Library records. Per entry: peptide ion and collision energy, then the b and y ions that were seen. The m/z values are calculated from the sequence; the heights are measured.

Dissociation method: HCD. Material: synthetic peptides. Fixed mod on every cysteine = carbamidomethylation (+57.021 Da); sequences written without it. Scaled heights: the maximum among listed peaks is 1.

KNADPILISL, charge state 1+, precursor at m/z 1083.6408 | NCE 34
mz:219.134 int:0.07 y2
mz:243.145 int:0.06 b2
mz:314.182 int:0.10 b3
mz:332.218 int:0.02 y3
mz:429.209 int:1.00 b4
mz:445.302 int:0.04 y4
mz:526.262 int:0.06 b5
mz:639.346 int:0.44 b6
mz:752.430 int:0.61 b7
mz:865.514 int:0.45 b8
mz:952.546 int:0.08 b9

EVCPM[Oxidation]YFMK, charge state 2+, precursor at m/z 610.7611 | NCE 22
mz:147.113 int:0.09 y1
mz:229.118 int:0.12 b2
mz:278.153 int:0.06 y2
mz:389.149 int:0.13 b3
mz:416.690 int:0.20 y6^2
mz:425.222 int:0.06 y3
mz:496.706 int:0.65 y7^2
mz:546.240 int:0.03 y8^2
mz:735.320 int:0.02 y5
mz:832.373 int:1.00 y6
mz:992.404 int:0.27 y7

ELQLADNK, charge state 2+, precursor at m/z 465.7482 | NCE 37
mz:147.113 int:0.21 y1
mz:243.134 int:0.06 b2
mz:261.156 int:1.00 y2
mz:371.193 int:0.05 b3
mz:376.183 int:0.37 y3
mz:447.220 int:0.68 y4
mz:560.304 int:0.40 y5
mz:670.341 int:0.09 b6
mz:688.362 int:0.08 y6
mz:801.446 int:0.01 y7

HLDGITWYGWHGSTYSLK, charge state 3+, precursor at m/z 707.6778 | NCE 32
mz:147.113 int:0.47 y1
mz:251.150 int:1.00 b2
mz:260.197 int:0.17 y2
mz:347.229 int:0.19 y3
mz:366.177 int:0.17 b3
mz:378.200 int:0.01 y7^2
mz:412.208 int:0.01 b7^2
mz:423.199 int:0.11 b4
mz:446.730 int:0.49 y8^2
mz:510.292 int:0.08 y4
mz:522.251 int:0.02 b9^2
mz:536.283 int:0.28 b5
mz:539.769 int:0.06 y9^2
mz:568.280 int:0.13 y10^2
mz:611.340 int:0.06 y5
mz:637.330 int:0.31 b6
mz:649.812 int:0.16 y11^2
mz:683.820 int:0.07 b11^2
mz:712.331 int:0.06 b12^2
mz:742.852 int:0.07 y12^2
mz:755.393 int:0.72 y7
mz:793.375 int:0.15 y13^2
mz:806.371 int:0.09 b14^2
mz:823.410 int:0.23 b7
mz:849.917 int:0.01 y14^2
mz:878.428 int:0.06 y15^2
mz:887.902 int:0.03 b15^2
mz:892.452 int:0.48 y8
mz:931.418 int:0.07 b16^2
mz:935.942 int:0.18 y16^2
mz:986.473 int:0.07 b8
mz:987.960 int:0.01 b17^2
mz:992.484 int:0.07 y17^2
mz:1043.495 int:0.19 b9
mz:1078.532 int:0.09 y9
mz:1135.553 int:0.43 y10
mz:1229.574 int:0.12 b10
mz:1298.616 int:0.22 y11
mz:1366.633 int:0.01 b11
mz:1484.696 int:0.07 y12
mz:1585.743 int:0.06 y13

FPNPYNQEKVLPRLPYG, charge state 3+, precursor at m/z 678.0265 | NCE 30
mz:245.128 int:0.19 b2
mz:336.155 int:0.08 y3
mz:351.700 int:0.02 y6^2
mz:359.171 int:0.10 b3
mz:449.239 int:0.02 y4
mz:521.824 int:0.03 y9^2
mz:605.341 int:0.03 y5
mz:609.301 int:0.06 b10^2
mz:619.287 int:0.02 b5
mz:665.843 int:0.02 b11^2
mz:702.393 int:0.66 y6
mz:707.396 int:0.08 y12^2
mz:788.928 int:0.10 y13^2
mz:815.477 int:0.34 y7
mz:837.454 int:1.00 y14^2
mz:861.389 int:0.02 b7
mz:894.476 int:0.41 y15^2
mz:914.546 int:0.28 y8
mz:943.002 int:0.11 y16^2
mz:990.432 int:0.04 b8
mz:1042.641 int:0.07 y9
mz:1118.526 int:0.02 b9
mz:1171.683 int:0.03 y10

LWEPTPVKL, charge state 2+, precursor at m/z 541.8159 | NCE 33
mz:132.102 int:0.10 y1
mz:260.197 int:0.46 y2
mz:300.171 int:0.95 b2
mz:327.713 int:0.07 y6^2
mz:429.213 int:0.14 b3
mz:456.318 int:0.77 y4
mz:476.269 int:0.10 b8^2
mz:485.274 int:0.59 y8^2
mz:557.366 int:0.14 y5
mz:654.419 int:1.00 y6
mz:783.461 int:0.57 y7
mz:969.540 int:0.20 y8

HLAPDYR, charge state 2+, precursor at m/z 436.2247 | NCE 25
mz:175.119 int:0.03 y1
mz:251.150 int:0.59 b2
mz:322.187 int:0.16 b3
mz:338.182 int:1.00 y2
mz:453.209 int:0.01 y3
mz:534.267 int:0.32 b5
mz:550.262 int:0.14 y4
mz:621.299 int:0.61 y5
mz:734.383 int:0.26 y6

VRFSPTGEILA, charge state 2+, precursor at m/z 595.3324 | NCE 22
mz:203.139 int:0.42 y2
mz:256.177 int:0.01 b2
mz:316.223 int:0.05 y3
mz:437.725 int:0.25 b8^2
mz:490.277 int:0.04 b4
mz:494.267 int:0.72 b9^2
mz:550.809 int:0.45 b10^2
mz:587.330 int:0.01 b5
mz:688.378 int:0.03 b6
mz:700.388 int:0.02 y7
mz:745.399 int:0.02 b7
mz:874.442 int:0.53 b8
mz:987.526 int:1.00 b9
mz:1100.610 int:0.01 b10